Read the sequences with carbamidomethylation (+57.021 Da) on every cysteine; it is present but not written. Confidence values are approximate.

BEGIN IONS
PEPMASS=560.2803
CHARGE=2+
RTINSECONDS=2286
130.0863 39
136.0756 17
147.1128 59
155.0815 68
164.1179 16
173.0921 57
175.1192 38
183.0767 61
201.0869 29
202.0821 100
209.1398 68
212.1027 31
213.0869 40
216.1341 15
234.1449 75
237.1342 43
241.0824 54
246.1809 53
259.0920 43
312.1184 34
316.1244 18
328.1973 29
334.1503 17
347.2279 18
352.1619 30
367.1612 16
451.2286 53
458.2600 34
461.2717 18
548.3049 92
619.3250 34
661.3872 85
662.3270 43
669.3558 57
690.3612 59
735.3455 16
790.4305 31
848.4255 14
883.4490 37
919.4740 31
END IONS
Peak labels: 147.1128 -> y1+ +K, 234.1449 -> y2+ +S, 347.2279 -> y3+ +I, 461.2717 -> y4+ +N, 548.3049 -> y5+ +S, 661.3872 -> y6+ +L, 790.4305 -> y7+ +E, 919.4740 -> y8+ +E, 201.0869 -> b2+ +EA, 130.0863 -> y1-NH3+, 216.1341 -> y2-H2O+, 183.0767 -> b2-H2O+, 312.1184 -> b3-H2O+, 173.0921 -> a2+, 202.0821 -> internal SN, 241.0824 -> internal EE-H2O, 259.0920 -> internal EE
Possible peptides: {"EAEELSNISK": "99%"}
Molecular formula: C46H78N12O20; Theoretical neutral mass: 1118.5455 Da; Mass error: +0.5 ppm; Explained intensity: 50%; Bonds covered: 8 of 9; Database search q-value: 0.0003; Protein: Insulin-degrading enzyme (KK1_033970, A0A151RPQ3); Residues: 961-970; Species: Cajanus cajan; Neutral mass: 1118.546 Da
Probable second peptide in the scan: HVDVPNPDVK (2+), giving 237.1342 -> b2+, 246.1809 -> y2+, 352.1619 -> b3+, 451.2286 -> b4+, 458.2600 -> y4+, 662.3270 -> b6+, 669.3558 -> y6+, 883.4490 -> y8+

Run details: The sample was prepared from Cajanus cajan. The sample: material: leaf. Digestion: trypsin. Mass spectrometer: Q Exactive HF.